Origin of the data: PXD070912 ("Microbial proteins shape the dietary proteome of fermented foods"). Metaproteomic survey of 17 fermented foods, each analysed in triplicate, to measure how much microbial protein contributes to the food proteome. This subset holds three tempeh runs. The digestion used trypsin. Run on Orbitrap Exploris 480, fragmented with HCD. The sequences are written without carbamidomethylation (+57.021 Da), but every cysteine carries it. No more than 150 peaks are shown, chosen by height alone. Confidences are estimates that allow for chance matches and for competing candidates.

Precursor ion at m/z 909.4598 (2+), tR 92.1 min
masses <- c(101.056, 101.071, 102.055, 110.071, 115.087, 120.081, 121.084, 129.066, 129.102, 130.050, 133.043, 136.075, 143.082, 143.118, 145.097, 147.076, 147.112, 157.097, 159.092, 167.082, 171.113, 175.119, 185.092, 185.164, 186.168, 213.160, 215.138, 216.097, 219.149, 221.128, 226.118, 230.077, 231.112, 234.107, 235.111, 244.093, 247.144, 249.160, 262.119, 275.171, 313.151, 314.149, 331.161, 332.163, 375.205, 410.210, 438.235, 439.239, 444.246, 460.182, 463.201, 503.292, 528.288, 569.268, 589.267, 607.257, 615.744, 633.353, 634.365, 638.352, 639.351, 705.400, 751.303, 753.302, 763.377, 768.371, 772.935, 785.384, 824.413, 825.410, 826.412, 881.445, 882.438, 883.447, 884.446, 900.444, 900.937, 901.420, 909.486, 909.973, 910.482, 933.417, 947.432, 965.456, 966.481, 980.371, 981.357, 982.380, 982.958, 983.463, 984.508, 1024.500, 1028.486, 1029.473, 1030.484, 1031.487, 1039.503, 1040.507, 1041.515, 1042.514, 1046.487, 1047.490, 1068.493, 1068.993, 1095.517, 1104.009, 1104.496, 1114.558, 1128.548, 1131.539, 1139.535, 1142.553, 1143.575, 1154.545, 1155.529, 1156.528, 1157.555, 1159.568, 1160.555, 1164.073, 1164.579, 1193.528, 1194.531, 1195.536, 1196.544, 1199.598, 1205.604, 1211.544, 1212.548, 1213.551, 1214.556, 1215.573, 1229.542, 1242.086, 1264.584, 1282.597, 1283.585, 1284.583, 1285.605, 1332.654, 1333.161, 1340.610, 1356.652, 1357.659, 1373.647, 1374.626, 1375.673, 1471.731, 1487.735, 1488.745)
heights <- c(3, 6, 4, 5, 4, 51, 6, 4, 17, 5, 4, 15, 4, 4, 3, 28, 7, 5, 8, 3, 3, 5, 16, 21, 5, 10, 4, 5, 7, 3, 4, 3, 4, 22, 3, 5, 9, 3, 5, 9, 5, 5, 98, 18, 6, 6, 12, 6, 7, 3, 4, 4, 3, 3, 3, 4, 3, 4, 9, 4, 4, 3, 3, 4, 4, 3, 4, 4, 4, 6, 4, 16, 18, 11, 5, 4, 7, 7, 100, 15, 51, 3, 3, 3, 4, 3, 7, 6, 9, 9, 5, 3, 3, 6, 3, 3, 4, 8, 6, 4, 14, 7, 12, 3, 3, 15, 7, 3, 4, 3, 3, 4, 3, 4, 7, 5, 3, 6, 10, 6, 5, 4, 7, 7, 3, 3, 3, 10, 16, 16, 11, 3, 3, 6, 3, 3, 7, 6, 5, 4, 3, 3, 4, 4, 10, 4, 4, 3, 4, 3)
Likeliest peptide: NFLAGSQDNVISQIPSQ
Reliability: 0.99
Modifications: none | Elemental formula: C78H124N22O28 | Monoisotopic mass: 1816.8955 Da | Precursor error: +5.2 ppm | Intensity explained: 29% | Bonds covered: 9 of 16 | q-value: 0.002 | Measured neutral mass: 1816.905 Da | Termini: one end was not made by the enzyme | Residues the ladder does not order: N1-F2, A4-N9, S12-Q13
Ions assigned:
101.071,Q immonium
120.081,F immonium
121.084,F immonium iso1
129.066,y1-18
130.050,y1-17
147.076,y1
216.097,y2-18
234.107,y2
235.111,y2 iso1
262.119,b2
313.151,y3-18
331.161,y3
332.163,y3 iso1
375.205,b3
444.246,y4
900.444,p-18^2
900.937,p-17^2
947.432,b9
1028.486,b10-18
1029.473,b10-17
1030.484,b10-17 iso1
1031.487,b10-17 iso2
1046.487,b10
1047.490,b10 iso1
1142.553,b11-17
1159.568,b11
1356.652,b13-18
1357.659,b13-17
1487.735,b14
1488.745,b14 iso1